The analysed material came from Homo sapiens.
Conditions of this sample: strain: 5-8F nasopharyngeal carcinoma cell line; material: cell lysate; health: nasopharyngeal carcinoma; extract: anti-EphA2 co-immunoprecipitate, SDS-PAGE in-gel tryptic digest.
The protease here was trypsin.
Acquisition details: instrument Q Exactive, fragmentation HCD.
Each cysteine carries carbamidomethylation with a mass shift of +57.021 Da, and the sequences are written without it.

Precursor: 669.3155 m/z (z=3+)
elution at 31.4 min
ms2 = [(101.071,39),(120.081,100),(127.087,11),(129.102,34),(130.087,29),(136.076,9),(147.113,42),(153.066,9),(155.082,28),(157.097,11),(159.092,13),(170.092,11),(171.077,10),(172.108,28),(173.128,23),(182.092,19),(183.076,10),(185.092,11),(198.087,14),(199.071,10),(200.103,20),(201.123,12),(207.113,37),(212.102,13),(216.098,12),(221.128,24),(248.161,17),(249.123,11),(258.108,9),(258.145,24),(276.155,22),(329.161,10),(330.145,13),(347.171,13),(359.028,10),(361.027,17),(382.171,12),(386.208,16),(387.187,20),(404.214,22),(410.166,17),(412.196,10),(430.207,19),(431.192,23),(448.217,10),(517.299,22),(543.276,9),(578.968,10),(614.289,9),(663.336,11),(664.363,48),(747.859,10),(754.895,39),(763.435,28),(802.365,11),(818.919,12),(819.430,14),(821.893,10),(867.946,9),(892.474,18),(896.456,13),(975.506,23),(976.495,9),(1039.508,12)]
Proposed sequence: QAFTPSSTM(ox)M(ox)EVFLQEK
Chance of being right: 99%
Modifications: oxidation on M9 and oxidation on M10
Chemical formula: C87H136N20O30S2
Mass error: +3.7 ppm
Cleavages seen: 11 of 16
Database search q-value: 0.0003
Taxon: Homo sapiens
Residues whose order the peaks leave open: Q1-A2, P5-M9
Ions assigned: 120.081 F immonium; 664.363 y(5); 147.113 y(1); 101.071 a(1); 129.102 y(1)-H2O; 130.087 y(1)-NH3; 763.435 y(6); 172.108 a(2); 258.145 y(2)-H2O; 221.128 internal FT-CO; 431.192 b(4)-NH3; 975.506 y(8)-CH4SO; 517.299 y(4); 276.155 y(2); 404.214 y(3); 387.187 y(3)-NH3; 200.103 b(2); 182.092 b(2)-H2O; 430.207 b(4)-H2O; 892.474 y(7); 386.208 y(3)-H2O; 330.145 b(3)-NH3; 347.171 b(3); 1039.508 y(8); 185.092 internal PS; 249.123 internal FT; 157.097 internal PS-CO; 802.365 b(8)-H2O; 448.217 b(4); 329.161 b(3)-H2O; 183.076 b(2)-NH3; 614.289 b(6)-H2O; 258.108 internal QE